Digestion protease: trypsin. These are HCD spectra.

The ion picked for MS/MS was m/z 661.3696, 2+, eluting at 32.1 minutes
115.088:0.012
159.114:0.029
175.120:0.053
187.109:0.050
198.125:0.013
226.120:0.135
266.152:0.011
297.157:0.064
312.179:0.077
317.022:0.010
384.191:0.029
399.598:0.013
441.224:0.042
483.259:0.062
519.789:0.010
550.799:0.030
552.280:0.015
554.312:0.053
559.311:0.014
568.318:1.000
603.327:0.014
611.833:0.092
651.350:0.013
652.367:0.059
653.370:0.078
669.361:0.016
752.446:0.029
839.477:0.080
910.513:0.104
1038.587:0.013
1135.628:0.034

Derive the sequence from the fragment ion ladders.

The neutral mass calculated from the precursor m/z 661.3696 and charge 2+ is 1320.725 Da.

y series, C-terminal residue first, counted from water plus a proton (19.018):
y1 175.120: +156.102 = R
y2 312.179: +137.059 = H
y3 441.224: +129.045 = E
y4 554.312: +113.088 = L/I
y5 653.370: +99.058 = V
y6 752.446: +99.076 = V
y7 839.477: +87.031 = S
y8 910.513: +71.036 = A
y10 1135.628: +225.115 = maybe P + Q; order not shown
What remains between the final y ion and the whole peptide (MH+)? 186.10 = maybe S + V; order not shown

The b series is read from the N-terminus and starts from a proton (1.007):
b2 187.109: +186.102 = maybe S + V; order not shown
b ion 483.259: +296.150 = a stretch of undetermined residues
b ion 669.361: +186.102 = maybe S + V; order not shown

These steps get as far as [186.102][225.115]ASVVLEHR, leaving the gaps open. Leu and Ile weigh the same, so both are written L.

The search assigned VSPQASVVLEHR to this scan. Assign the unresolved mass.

The gap of 186.102 is VS, calculated 186.100.
The gap of 225.115 is PQ, calculated 225.111.
Calculated mass 1320.715 Da; observed 1320.725 Da.

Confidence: confident
Fragment assignments:
175.120	y1+
312.179	y2+
441.224	y3+
554.312	y4+
653.370	y5+
752.446	y6+
839.477	y7+
910.513	y8+
519.789	y9++
1135.628	y10+
568.318	y10++
611.833	y11++
187.109	b2+
483.259	b5+
669.361	b7+
559.311	y10-H2O++
603.327	y11-NH3++
266.152	b3-H2O+
552.280	b6-H2O+
651.350	b7-H2O+
159.114	a2+
652.367	precursor-H2O++
198.125	int. PQ-CO
226.120	int. PQ
297.157	int. PQA
384.191	int. SPQA